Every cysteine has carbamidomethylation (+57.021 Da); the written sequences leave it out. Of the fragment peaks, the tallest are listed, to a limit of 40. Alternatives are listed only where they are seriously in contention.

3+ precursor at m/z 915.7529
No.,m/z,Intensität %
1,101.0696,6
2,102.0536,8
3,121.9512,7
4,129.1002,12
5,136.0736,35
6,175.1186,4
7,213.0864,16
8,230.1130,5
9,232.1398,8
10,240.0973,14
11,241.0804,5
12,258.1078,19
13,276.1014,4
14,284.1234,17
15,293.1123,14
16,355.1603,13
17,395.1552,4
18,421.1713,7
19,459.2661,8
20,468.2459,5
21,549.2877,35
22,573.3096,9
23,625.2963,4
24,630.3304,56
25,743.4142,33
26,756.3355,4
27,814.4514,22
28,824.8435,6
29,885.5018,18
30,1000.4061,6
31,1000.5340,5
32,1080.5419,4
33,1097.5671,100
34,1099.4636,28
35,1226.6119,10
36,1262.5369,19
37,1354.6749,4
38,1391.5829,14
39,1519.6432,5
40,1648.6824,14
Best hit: KFGYEMEDVYEQEPDAALGNGGLGR
Estimated probability: 99%
Other possibilities: nothing close
Modifications: none
Error: -0.7 ppm
Protein: Alpha-1,4 glucan phosphorylase (AXG93_4145s1050, A0A176WM91)
Matched peaks:
  1097.5671 y12
  630.3304 y7
  549.2877 y12++
  136.0736 immonium Y
  743.4142 y8
  814.4514 y9
  258.1078 int. EQ
  1262.5369 b10
  284.1234 int. PDA
  213.0864 int. PD
  240.0973 int. EQ-H2O
  1391.5829 b11
  1648.6824 b13
  293.1123 int. YE
  355.1603 int. QEP
  1226.6119 y13
  573.3096 y6
  459.2661 y5
  102.0536 immonium E
  232.1398 y2
  421.1713 int. YEQ
  1000.4061 b8
  824.8435 b13++
  101.0696 immonium Q
  1519.6432 b12
  230.1130 int. EQ-CO
  468.2459 int. PDAAL
  175.1186 y1
  625.2963 b5
  756.3355 b6
  1080.5419 y12-NH3
  1354.6749 y14

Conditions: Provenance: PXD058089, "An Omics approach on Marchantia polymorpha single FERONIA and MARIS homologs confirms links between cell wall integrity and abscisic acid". Origin (species): Marchantia polymorpha. Recorded for this sample: run type: fraction series; material: thallus with rhizoids; pooled conditions: Tak-1, Tak-2, Mpfer-1, Mpmri-1; extract: strong cation exchange fractionation; fraction: SCX fraction 8. The peptides result from digestion with trypsin. Data were collected with HCD fragmentation on Q Exactive Plus.